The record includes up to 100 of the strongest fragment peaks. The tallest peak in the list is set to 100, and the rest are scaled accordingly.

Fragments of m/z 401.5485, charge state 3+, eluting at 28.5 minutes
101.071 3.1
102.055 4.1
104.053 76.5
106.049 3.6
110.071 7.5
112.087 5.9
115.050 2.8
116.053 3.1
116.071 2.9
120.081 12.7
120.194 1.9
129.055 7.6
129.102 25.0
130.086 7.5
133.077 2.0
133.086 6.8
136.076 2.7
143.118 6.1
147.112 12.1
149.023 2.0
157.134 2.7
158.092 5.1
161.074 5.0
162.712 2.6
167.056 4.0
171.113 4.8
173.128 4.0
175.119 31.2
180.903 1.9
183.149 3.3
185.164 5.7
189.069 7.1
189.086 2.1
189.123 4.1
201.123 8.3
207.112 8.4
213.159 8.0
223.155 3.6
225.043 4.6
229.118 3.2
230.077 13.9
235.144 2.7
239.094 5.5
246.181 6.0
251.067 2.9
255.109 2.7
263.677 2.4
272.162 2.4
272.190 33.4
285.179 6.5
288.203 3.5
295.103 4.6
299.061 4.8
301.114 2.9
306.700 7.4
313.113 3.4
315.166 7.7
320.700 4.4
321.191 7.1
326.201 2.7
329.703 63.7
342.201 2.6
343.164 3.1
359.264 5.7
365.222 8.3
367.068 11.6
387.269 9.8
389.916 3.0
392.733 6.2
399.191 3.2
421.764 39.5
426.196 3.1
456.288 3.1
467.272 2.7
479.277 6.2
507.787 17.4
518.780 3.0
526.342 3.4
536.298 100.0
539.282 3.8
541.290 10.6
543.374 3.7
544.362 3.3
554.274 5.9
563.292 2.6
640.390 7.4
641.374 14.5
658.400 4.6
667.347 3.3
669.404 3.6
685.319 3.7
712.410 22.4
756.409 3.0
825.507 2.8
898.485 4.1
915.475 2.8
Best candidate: MGGDIAN(+0.98)RVLR (99%)
PTMs: deamidation on N7
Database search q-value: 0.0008
Source protein: Proliferation-associated protein 2G4 (PA2G4, Q9UQ80)
Order not shown by the fragments: none
Peak identities: 104.05 = M immonium, 112.09 = R-NH3 immonium, 115.05 = int(GG), 158.09 = y1-NH3, 161.07 = a2, 175.12 = y1, 185.16 = int(VL-CO), 189.07 = b2, 201.12 = int(DI-CO), 213.16 = int(VL), 229.12 = int(DI), 230.08 = int(GGD), 263.68 = y4-NH3++, 272.19 = y4++, 288.20 = y2, 321.19 = y5-NH3++, 329.70 = y5++, 343.16 = int(GGDI), 365.22 = y6++, 387.27 = y3, 421.76 = y7++, 479.28 = y8++, 507.79 = y9++, 526.34 = y4-NH3, 536.30 = y10++, 543.37 = y4, 641.37 = y5-NH3, 658.40 = y5, 712.41 = y6-NH3

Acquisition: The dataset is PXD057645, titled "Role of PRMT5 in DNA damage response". The origin of the sample is Homo sapiens. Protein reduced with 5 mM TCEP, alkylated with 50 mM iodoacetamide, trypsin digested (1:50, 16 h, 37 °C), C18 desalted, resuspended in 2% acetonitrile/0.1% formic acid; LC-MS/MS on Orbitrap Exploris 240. The peptides result from digestion with trypsin. Recorded with HCD fragmentation (instrument: Orbitrap Exploris 240).